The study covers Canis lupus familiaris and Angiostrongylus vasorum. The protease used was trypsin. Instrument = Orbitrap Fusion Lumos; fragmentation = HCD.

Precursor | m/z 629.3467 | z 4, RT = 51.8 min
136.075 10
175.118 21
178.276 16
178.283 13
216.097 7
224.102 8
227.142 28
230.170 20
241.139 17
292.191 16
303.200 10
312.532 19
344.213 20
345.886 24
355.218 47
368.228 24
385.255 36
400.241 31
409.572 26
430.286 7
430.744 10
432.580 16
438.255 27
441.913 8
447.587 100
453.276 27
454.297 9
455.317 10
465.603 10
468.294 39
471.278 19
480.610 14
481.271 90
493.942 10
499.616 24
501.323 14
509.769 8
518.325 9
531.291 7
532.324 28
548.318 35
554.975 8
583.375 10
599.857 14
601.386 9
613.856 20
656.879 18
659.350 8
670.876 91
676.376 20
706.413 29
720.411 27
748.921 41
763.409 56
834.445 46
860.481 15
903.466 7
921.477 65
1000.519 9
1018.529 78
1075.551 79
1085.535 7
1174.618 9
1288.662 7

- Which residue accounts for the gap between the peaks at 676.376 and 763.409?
  That is a gap of 87.033, so it matches serine (S) (residue mass 87.032).

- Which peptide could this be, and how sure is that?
  [+229.1629]-GGHPK[+229.1629]QYNVGPSASQYPLR - secure

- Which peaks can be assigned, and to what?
  136.075,imm. Y
175.118,y1
216.097,int SQ
230.170,whole tag
241.139,b3²⁺
312.532,b5³⁺
344.213,b2
355.218,b6³⁺
368.228,y3-NH3
385.255,y3
409.572,b7³⁺
447.587,b8³⁺
453.276,a3
455.317,int PK[+229.1629]
468.294,b5²⁺
480.610,b9³⁺
481.271,b3
499.616,b10³⁺
509.769,y9²⁺
531.291,y4-NH3
532.324,b6²⁺
548.318,y4
583.375,int PK[+229.1629]Q
613.856,b7²⁺
659.350,y5-NH3
670.876,b8²⁺
676.376,y5
720.411,b9²⁺
748.921,b10²⁺
763.409,y6
834.445,y7
860.481,int PK[+229.1629]QYN
903.466,y8-H2O
921.477,y8
1000.519,y9-H2O
1018.529,y9
1075.551,y10
1174.618,y11
1288.662,y12